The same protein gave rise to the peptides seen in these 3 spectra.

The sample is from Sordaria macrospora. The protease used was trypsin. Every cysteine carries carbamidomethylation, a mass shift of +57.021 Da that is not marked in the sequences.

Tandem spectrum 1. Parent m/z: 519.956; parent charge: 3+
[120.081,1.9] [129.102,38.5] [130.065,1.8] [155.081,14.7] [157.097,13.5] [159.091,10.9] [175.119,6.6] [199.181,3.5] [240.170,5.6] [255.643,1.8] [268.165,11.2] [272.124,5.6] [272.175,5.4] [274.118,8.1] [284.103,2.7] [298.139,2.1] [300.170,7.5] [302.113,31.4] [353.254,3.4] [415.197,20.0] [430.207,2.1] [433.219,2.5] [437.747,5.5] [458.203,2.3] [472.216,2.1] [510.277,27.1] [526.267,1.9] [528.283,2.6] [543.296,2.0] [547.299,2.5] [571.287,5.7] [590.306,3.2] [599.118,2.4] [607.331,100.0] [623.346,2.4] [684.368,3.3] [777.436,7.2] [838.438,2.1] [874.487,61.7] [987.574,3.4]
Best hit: GVDWLIPGIPPTHR
Confidence in the match: 99%
Assignments:
y5: 607.331
y8: 874.487
a2: 129.102
internal DW: 302.113
y4: 510.277
internal DWL: 415.197
internal PG: 155.081
b2: 157.097
internal IPG: 268.165
Imm-W: 159.091
internal DW-CO: 274.118
internal WL: 300.170
y7: 777.436
y1: 175.119
b5: 571.287
b3: 272.124
y8²⁺: 437.747
internal WL-CO: 272.175
y9: 987.574
b6: 684.368
y5-NH3: 590.306
internal DWLI: 528.283
internal PPTH: 433.219
b4: 458.203
a4: 430.207
b8: 838.438
a5: 543.296
y4²⁺: 255.643

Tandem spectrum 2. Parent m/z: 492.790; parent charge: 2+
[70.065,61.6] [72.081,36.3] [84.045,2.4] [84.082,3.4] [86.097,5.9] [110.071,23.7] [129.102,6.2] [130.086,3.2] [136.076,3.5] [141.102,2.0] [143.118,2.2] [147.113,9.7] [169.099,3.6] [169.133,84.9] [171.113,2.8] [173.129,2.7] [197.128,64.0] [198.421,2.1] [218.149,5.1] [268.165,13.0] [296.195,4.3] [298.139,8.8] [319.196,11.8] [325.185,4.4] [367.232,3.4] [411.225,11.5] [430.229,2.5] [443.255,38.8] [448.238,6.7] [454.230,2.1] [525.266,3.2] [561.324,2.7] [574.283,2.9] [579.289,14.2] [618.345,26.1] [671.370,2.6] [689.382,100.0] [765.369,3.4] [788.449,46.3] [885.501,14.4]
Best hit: VPVAGIETAK
Confidence in the match: 99%
Assignments:
y7: 689.382
a2: 169.133
b2: 197.128
Imm-P: 70.065
y8: 788.449
y9²⁺: 443.255
Imm-V: 72.081
y6: 618.345
y9: 885.501
internal PVA: 268.165
y3: 319.196
y1: 147.113
y4: 448.238
y1-H2O: 129.102
Imm-L/I: 86.097
y2: 218.149
internal PVAG: 325.185
b3: 296.195
Imm-K-NH3: 84.082
b4: 367.232
y1-NH3: 130.086
internal VA: 171.113
y5: 561.324
y7-H2O: 671.370
y4-H2O: 430.229
Imm-E-H2O: 84.045
internal VA-CO: 143.118

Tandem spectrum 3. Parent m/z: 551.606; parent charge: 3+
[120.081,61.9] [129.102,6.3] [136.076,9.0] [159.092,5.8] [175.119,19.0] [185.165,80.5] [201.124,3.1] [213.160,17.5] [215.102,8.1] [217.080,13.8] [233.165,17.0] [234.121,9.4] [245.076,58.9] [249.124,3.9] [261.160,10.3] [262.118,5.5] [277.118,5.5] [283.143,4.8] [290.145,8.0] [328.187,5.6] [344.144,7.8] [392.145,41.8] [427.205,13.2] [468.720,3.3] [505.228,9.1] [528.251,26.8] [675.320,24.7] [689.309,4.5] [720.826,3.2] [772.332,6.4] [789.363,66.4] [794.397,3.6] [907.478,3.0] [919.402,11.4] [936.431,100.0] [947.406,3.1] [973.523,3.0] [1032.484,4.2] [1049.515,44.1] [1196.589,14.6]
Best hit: IVDEFLFNFTHDR
Confidence in the match: 99%
Assignments:
y7: 936.431
a2: 185.165
y6: 789.363
Imm-F: 120.081
internal DE: 245.076
y8: 1049.515
internal DEF: 392.145
y4: 528.251
y5: 675.320
y1: 175.119
b2: 213.160
internal FL-CO: 233.165
y9: 1196.589
internal DE-CO: 217.080
y3: 427.205
y7-NH3: 919.402
internal FL: 261.160
internal FN-CO: 234.121
internal DEFL: 505.228
internal VD: 215.102
y2: 290.145
internal VDE: 344.144
y6-NH3: 772.332
b3: 328.187
internal FN: 262.118
internal EF: 277.118
y8-NH3: 1032.484
internal FT: 249.124
y7²⁺: 468.720
y11²⁺: 720.826

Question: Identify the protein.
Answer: Carboxymethylenebutenolidase (SMACR_07279, A0A8S8ZN25).

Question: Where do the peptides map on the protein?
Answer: IVDEFLFNFTHDR (346-358), GVDWLIPGIPPTHR (359-372), VPVAGIETAK (435-444).

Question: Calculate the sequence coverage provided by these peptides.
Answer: Together they cover 37 out of 468 residues (8%).